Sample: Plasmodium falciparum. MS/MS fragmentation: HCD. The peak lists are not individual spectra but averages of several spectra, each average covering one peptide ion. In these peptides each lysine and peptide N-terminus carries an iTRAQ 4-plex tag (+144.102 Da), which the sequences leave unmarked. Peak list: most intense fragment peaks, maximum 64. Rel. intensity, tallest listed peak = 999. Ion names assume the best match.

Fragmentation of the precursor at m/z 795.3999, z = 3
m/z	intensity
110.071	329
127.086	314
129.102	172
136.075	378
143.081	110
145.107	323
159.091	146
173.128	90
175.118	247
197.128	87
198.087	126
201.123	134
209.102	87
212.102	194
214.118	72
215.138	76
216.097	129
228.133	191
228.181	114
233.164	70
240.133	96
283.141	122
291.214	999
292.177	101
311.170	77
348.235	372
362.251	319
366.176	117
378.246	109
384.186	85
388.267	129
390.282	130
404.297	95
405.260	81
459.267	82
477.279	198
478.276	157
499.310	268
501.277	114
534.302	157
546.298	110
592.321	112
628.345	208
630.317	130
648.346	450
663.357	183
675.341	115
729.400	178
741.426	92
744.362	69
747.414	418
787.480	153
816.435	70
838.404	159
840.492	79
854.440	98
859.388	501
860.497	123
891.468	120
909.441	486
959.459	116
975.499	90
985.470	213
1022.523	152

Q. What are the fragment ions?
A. 175.12 -> y1 +R, 546.30 -> y5, 675.34 -> y6 +E, 838.40 -> y7 +Y, 985.47 -> y8 +F, 501.28 -> b3 +INE, 630.32 -> b4 +E, 744.36 -> b5 +N, 859.39 -> b6 +D, 136.08 -> imm(Y), 145.11 -> intact tag

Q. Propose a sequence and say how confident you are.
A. {"INEENDVINTLFYEINGSR": "almost certain"}

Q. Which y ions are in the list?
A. y1, y5, y6, y7 and y8.

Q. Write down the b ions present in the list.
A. b3, b4, b5 and b6.

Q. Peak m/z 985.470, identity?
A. The peak at m/z 985.470 is assigned to y8, which represents the last 8 residues (FYEINGSR), charge 1+.